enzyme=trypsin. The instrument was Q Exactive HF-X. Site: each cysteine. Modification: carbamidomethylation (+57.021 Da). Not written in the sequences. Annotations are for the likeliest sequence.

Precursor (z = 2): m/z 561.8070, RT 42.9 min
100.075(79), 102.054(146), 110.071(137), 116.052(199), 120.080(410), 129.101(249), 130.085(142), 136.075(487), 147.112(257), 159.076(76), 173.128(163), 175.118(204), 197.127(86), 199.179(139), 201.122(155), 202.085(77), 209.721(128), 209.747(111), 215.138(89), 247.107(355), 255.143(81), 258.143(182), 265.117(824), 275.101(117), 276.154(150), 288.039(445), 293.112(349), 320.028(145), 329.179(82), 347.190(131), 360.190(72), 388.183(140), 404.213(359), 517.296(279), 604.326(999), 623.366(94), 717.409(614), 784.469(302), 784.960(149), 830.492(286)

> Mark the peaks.
| m/z | ion |
|---|---|
| 147.112 | y1 +K |
| 276.154 | y2 +E |
| 347.190 | y3 +A |
| 404.213 | y4 +G |
| 517.296 | y5 +L |
| 604.326 | y6 +S |
| 717.409 | y7 +L |
| 830.492 | y8 +L |
| 293.112 | b2 +EY |
| 129.101 | y1-H2O |
| 130.085 | y1-NH3 |
| 258.143 | y2-H2O |
| 329.179 | y3-H2O |
| 275.101 | b2-H2O |
| 388.183 | b3-H2O |
| 102.054 | a1 |
| 265.117 | a2 |
| 173.128 | int. LS-CO |
| 201.122 | int. LS |
| 136.075 | Imm-Y |

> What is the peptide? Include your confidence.
EYLLSLGAEK - confident

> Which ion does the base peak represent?
m/z 604.326 corresponds to y6, i.e. the last 6 residues (SLGAEK), charge 1+.